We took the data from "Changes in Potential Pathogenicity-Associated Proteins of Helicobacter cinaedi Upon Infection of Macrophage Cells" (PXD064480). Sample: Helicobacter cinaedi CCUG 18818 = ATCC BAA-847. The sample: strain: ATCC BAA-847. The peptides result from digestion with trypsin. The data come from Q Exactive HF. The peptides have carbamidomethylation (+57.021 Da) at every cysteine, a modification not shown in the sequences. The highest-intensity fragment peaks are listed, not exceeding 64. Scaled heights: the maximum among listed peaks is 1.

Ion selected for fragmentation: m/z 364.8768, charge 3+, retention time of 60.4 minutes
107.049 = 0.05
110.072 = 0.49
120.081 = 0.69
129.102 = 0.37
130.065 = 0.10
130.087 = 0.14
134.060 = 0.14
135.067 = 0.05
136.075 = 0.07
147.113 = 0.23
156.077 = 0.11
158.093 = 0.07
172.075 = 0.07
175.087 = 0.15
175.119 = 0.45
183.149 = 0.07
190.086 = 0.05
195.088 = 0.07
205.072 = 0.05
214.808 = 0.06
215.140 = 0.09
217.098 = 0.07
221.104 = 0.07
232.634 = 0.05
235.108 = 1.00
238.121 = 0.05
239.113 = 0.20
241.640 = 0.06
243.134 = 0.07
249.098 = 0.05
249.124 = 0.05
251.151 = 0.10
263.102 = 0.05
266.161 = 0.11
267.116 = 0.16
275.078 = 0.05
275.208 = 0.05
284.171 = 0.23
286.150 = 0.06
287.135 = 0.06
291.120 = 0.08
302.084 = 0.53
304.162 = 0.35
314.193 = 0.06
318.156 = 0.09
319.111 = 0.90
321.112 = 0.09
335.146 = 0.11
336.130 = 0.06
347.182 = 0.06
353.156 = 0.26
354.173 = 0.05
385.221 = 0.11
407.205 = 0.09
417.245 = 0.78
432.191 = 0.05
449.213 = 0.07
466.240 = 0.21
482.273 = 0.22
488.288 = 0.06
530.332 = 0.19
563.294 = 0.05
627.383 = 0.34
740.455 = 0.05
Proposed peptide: NTHIPLLER (confidence 0.99)
Elemental formula: C48H81N15O14; Share of listed intensity explained: 33%; Cleavages seen: 6 of 8; Protein's organism: Helicobacter cinaedi; Order taken from the database: N1-H3
Ions assigned: imm H = 110.072; y1-NH3 = 158.093; y1 = 175.119; y2-H2O = 286.150; y2-NH3 = 287.135; y2 = 304.162; y5++ = 314.193; b3-H2O = 335.146; b3-NH3 = 336.130; b3 = 353.156; y3 = 417.245; b4-NH3 = 449.213; b4 = 466.240; y4 = 530.332; b5 = 563.294; y5 = 627.383